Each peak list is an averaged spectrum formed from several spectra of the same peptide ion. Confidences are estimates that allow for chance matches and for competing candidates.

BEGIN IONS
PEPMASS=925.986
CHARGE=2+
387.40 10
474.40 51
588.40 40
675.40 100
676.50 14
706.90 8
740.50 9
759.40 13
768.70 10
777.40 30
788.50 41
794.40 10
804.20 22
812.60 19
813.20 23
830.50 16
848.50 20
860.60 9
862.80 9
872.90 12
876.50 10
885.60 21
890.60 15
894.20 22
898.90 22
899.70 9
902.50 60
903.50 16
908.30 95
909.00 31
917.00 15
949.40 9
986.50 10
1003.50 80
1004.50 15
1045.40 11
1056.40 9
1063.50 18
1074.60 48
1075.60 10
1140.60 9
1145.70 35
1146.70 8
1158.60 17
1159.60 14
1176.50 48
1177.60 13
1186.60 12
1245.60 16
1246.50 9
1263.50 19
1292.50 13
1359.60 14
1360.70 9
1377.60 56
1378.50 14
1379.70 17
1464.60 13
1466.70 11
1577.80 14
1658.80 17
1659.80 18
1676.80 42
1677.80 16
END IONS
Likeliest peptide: LIASSSM[+15.9949]AATNLSNSLVR
Chance of being right: 99%
Formula: C76H135N23O28S; Protein: Protein lsb5 (lsb5, P87308); Residues: 168-185; Taxon: Schizosaccharomyces pombe; Residues the ladder does not order: A3-S4
Fragment matches: 387.40 (y3) | 474.40 (y4) | 588.40 (y5) | 675.40 (y6) | 676.50 (y6 isotope) | 759.40 (b8-H2O) | 777.40 (b8) | 788.50 (y7) | 813.20 (y16^2) | 830.50 (b9-H2O) | 848.50 (b9) | 902.50 (y8) | 903.50 (y8 isotope) | 917.00 (prec-H2O^2) | 949.40 (b10) | 986.50 (y9-NH3) | 1003.50 (y9) | 1004.50 (y9 isotope) | 1045.40 (b11-H2O) | 1063.50 (b11) | 1074.60 (y10) | 1075.60 (y10 isotope) | 1145.70 (y11) | 1146.70 (y11 isotope) | 1158.60 (b12-H2O) | 1176.50 (b12) | 1177.60 (b12 isotope) | 1245.60 (b13-H2O) | 1246.50 (b13-H2O isotope) | 1263.50 (b13) | 1292.50 (y12) | 1359.60 (b14-H2O) | 1360.70 (b14-H2O isotope) | 1377.60 (b14) | 1378.50 (b14 isotope) | 1379.70 (y13) | 1464.60 (b15) | 1466.70 (y14) | 1577.80 (b16) | 1658.80 (b17-H2O) | 1676.80 (b17) | 1677.80 (b17 isotope)

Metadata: The sample was obtained from Schizosaccharomyces pombe. The method of fragmentation was CID. MS2 resolution: low (0.5 m/z tolerance).